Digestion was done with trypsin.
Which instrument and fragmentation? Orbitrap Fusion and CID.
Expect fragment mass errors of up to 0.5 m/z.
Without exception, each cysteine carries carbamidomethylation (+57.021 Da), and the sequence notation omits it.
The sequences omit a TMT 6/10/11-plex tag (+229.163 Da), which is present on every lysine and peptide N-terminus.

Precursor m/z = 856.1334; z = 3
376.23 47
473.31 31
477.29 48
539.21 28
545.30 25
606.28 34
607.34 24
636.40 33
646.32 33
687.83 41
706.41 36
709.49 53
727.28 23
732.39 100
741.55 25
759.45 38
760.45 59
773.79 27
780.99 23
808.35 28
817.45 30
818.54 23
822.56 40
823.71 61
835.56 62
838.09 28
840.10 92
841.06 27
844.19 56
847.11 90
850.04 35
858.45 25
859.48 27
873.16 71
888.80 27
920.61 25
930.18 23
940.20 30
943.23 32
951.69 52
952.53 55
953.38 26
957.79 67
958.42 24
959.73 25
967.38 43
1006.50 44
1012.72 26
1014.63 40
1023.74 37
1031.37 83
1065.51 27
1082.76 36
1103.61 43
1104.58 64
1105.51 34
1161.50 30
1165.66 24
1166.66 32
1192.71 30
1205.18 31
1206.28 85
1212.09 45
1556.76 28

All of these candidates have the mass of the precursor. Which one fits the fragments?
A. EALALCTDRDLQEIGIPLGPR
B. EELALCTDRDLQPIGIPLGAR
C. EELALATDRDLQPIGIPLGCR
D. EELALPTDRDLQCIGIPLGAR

Option A.

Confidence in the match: 99%
Assignments: 539.21 is y5+, 709.49 is y7+, 822.56 is y8+, 951.69 is y9+, 1192.71 is y11+, 732.39 is y13++, 1012.72 is y18++, 1104.58 is y20++, 727.28 is b5+, 1103.61 is b8+, 687.83 is b10++, 808.35 is b12++, 873.16 is b13++, 958.42 is b15++, 1014.63 is b16++, 780.99 is y14-H2O++, 859.48 is a6+, 920.61 is y16++ or b14-H2O++